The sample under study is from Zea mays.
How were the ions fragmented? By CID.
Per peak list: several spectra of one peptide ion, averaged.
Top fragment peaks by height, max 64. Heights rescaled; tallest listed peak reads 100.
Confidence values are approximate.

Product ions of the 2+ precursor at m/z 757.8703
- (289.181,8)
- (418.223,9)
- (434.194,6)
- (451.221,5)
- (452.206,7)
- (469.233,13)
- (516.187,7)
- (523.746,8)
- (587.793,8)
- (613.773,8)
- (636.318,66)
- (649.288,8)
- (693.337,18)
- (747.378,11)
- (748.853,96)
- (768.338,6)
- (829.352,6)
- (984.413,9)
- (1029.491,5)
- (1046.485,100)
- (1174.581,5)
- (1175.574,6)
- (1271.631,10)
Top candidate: ENPKPSDSEIEAAK (prob. 0.99)
Modifications: none
Calculated monoisotopic mass: 1513.7260 Da
Matched intensity: 96%
Backbone bonds with an ion: 9 of 13
Order not fixed by the main ion series: P5-D7, S8-E9, A13-K14
Fragment ions:
289.181	y3
418.223	y4
747.378	y7
1046.485	y10
523.746	y10^2
1174.581	y11
587.793	y11^2
1271.631	y12
636.318	y12^2
693.337	y13^2
469.233	b4
768.338	b7
984.413	b9
613.773	b11^2
649.288	b12^2
451.221	b4-H2O
452.206	b4-NH3
748.853	prec-H2O^2
516.187	internal-PSDSE
1175.574	y11 isotope